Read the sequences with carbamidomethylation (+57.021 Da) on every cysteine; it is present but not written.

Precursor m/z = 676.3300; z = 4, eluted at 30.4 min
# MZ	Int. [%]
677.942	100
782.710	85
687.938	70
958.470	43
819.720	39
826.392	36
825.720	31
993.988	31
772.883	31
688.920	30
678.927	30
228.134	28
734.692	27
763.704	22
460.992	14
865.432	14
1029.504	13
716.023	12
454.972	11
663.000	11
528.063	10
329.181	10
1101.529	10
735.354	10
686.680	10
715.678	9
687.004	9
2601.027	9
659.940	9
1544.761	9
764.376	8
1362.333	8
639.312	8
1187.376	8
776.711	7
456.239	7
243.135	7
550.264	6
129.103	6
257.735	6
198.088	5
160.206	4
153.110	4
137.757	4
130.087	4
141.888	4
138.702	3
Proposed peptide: GGLEGSGSAAGEGKPALSEEERQEQTK, 90%
PTMs: none | Mass error: +4.4 ppm | Backbone bonds with an ion: 10 of 26 | Order not fixed by the main ion series: G1-L3, G11-E12, G13-K14, P15-K27
Fragment annotation:
129.103	y1-H2O
130.087	y1-NH3
228.134	b3
243.135	int(LE)
639.312	y17+++
663.000	y18+++
686.680	y19+++
715.678	y20+++
734.692	y21+++
763.704	y22+++
764.376	y13-NH3++
772.883	y13++
782.710	y23+++
825.720	y24+++
865.432	y15++
958.470	y17++
993.988	y18++
1029.504	y19++
1101.529	y21++
1544.761	y13

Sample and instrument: The specimen is from Homo sapiens. The technique used to fragment the peptides was HCD.